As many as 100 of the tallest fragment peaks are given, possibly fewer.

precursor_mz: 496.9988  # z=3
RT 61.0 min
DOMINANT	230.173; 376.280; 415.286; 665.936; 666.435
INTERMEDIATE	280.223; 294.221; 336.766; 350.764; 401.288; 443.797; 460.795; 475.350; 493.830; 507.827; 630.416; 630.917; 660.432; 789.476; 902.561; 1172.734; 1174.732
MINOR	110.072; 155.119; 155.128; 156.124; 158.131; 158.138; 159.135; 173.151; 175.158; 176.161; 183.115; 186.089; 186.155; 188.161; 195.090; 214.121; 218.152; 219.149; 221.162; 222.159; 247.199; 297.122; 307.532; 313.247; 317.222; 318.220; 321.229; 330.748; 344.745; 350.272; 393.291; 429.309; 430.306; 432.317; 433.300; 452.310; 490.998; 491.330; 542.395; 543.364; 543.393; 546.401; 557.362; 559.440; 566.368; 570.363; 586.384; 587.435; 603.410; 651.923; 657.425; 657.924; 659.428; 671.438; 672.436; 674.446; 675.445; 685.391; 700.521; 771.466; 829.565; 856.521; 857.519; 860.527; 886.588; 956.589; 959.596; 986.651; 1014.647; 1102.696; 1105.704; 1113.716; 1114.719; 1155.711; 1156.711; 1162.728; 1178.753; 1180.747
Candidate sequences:
1) [TMT6plex]-K[TMT6plex]IEGQVK[TMT6plex]	confident, 99%
Monoisotopic mass: 1487.9644 Da
Precursor error: +6.8 ppm
Matched intensity: 40%
Bond coverage: 6 of 6
Matched peaks: y1 = 376.280, y2 = 475.350, y3 = 603.410, y4 = 660.432, y5 = 789.476, y6 = 902.561, b1 = 587.435, b1(2+) = 294.221, b2 = 700.521, b2(2+) = 350.764, b3 = 829.565, b3(2+) = 415.286, b4 = 886.588, b4(2+) = 443.797, b5 = 1014.647, b5(2+) = 507.827, b6 = 1113.716, b6(2+) = 557.362, y3-NH3 = 586.384, y5-H2O = 771.466, a1 = 559.440, a5 = 986.651, parent-H2O(3+) = 490.998, parent-NH3(3+) = 491.330, tag ion = 230.173, b6 iso1 = 1114.719

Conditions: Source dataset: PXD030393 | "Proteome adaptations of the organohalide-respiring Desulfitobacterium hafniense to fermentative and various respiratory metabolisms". This sample is of Desulfitobacterium hafniense DCB-2 origin. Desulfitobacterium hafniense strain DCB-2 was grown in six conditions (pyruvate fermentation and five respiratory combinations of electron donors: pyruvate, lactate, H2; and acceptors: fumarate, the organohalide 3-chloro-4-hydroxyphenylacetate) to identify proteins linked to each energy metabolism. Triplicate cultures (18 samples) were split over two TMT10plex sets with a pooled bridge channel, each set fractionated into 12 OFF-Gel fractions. The sample: strain: DCB-2; material: cells; extract: OFF-Gel peptide fraction; fraction: 11. Digested with trypsin. Acquisition: HCD on Orbitrap Fusion Lumos.